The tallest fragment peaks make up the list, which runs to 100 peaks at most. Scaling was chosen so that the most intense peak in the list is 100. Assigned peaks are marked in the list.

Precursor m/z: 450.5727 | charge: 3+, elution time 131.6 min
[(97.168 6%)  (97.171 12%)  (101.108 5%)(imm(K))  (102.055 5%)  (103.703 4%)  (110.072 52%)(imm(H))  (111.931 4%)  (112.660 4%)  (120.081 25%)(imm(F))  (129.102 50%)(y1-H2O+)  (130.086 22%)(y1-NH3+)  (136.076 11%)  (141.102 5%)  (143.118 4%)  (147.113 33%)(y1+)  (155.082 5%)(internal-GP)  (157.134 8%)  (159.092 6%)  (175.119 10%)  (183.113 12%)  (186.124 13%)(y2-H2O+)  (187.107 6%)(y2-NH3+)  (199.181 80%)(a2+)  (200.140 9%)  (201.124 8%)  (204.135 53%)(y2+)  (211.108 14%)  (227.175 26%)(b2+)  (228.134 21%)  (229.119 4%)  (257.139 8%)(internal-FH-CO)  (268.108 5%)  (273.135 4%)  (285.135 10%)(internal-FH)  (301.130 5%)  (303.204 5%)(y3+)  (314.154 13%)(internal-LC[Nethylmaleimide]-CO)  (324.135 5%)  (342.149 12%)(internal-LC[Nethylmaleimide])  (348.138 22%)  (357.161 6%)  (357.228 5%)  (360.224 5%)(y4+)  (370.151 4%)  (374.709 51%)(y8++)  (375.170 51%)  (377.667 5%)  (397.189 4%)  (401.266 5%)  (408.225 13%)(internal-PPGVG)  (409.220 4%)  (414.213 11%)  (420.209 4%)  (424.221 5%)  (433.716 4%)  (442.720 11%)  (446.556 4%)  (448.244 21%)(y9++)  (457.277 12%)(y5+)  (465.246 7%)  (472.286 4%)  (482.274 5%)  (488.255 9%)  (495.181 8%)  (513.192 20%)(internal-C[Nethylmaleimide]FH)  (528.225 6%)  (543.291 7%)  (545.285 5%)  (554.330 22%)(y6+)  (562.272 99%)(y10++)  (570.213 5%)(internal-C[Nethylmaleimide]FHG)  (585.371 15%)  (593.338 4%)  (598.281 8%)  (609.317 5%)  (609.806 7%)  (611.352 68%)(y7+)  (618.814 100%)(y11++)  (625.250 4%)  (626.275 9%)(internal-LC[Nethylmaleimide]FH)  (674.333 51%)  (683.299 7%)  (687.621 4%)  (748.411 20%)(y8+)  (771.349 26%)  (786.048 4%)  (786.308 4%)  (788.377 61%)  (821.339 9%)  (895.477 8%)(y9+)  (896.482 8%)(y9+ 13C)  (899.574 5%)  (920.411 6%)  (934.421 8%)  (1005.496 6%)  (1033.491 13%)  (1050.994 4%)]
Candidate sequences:
* ILC[Nethylmaleimide]FHGPPGVGK - 0.99
Modifications: N-ethylmaleimide on C3; Calculated mass: 1348.6962 Da; Precursor mass error: +0.1 ppm; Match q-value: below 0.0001; Protein match: Lon protease homolog, mitochondrial (Lon, Q7KUT2); Position in protein: 559-570; Organism: Drosophila melanogaster; Precursor neutral mass: 1348.696 Da; Residues the ladder does not order: none

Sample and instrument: Species: Drosophila melanogaster. Experimental condition: strain: S2R+; material: cells; genotype: control knockdown (lacZ dsRNA). The protein sample was treated with trypsin for digestion. The fragmentation method was HCD, and the measurements were made on Q Exactive Plus.